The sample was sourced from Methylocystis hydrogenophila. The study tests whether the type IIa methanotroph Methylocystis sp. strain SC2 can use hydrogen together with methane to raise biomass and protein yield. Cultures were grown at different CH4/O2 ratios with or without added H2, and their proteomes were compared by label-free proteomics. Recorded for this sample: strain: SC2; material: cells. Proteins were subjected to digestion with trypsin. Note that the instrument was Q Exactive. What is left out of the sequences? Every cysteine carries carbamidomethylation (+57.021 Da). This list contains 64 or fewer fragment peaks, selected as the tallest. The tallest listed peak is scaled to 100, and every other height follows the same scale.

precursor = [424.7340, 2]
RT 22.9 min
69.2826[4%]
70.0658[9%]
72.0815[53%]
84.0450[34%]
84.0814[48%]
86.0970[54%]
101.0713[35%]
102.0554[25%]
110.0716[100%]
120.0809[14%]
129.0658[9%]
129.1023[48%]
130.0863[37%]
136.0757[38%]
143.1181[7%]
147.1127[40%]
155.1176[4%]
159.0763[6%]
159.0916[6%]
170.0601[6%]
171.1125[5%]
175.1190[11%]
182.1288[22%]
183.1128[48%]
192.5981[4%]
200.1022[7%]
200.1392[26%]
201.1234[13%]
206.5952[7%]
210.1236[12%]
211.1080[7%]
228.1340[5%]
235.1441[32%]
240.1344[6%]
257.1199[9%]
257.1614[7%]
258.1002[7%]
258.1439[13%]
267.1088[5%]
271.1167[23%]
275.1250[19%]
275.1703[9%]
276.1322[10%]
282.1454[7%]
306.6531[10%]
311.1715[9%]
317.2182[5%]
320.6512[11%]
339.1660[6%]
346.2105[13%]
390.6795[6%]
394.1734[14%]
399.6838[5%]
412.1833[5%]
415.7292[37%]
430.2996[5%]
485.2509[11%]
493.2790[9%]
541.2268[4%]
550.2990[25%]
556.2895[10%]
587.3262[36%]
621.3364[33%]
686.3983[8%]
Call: QVAGFAQK
Est. probability: 99%
Other contenders: none
PTMs: none; Calculated mass: 847.4552 Da; Precursor mass error: -2.1 ppm; Backbone bonds with an ion: 6 of 7; Neutral mass: 847.453 Da; Order not shown by the fragments: Q1-V2
Peak assignments:
ion	m/z
immonium V	72.0815
immonium Q-NH3	84.0450
immonium K-NH3	84.0814
a1	101.0713
immonium F	120.0809
y1-H2O	129.1023
y1-NH3	130.0863
y1	147.1127
a2	200.1392
b2-H2O	210.1236
b2-NH3	211.1080
b2	228.1340
y2-H2O	257.1614
y2-NH3	258.1439
y2	275.1703
int AGF	276.1322
b3-NH3	282.1454
y6++	311.1715
b4-NH3	339.1660
y3	346.2105
precursor-H2O++	415.7292
b5-H2O	485.2509
y4	493.2790
y5	550.2990
b6-H2O	556.2895
y6	621.3364
Likely also present: HHHEVASAQHELGLK, 4+, precursor 423.97. Ions: b2 275.1250, y3 317.2182, b3 412.1833, y4 430.2996, b4 541.2268